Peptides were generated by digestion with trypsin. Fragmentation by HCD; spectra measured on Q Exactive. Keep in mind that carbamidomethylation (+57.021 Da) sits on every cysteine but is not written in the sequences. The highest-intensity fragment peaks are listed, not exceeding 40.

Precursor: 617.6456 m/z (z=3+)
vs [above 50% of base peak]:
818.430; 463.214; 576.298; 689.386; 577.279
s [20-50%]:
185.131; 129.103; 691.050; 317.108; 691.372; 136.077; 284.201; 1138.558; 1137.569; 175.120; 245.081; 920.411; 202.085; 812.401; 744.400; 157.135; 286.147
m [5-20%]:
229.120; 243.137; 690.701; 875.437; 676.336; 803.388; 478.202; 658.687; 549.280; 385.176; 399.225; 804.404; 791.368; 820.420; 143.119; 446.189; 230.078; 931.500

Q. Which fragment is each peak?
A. 175.120: y1 +R, 463.214: y3 +CQ, 576.298: y4 +L, 689.386: y5 +L, 818.430: y6 +E, 478.202: b5, 676.336: b7 +VV, 791.368: b8 +D, 920.411: b9 +E, 446.189: y3-17, 229.120: int(EV), 243.137: int(EI), 245.081: int(DE), 136.077: imm(Y)

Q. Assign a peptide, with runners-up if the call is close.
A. YGGAEVVDEIELLCQR (0.99)

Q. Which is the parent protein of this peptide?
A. Serine hydroxymethyltransferase, mitochondrial (SHMT2, P34897), residues 106 to 121.

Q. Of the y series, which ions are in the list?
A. y1, y3, y4, y5 and y6.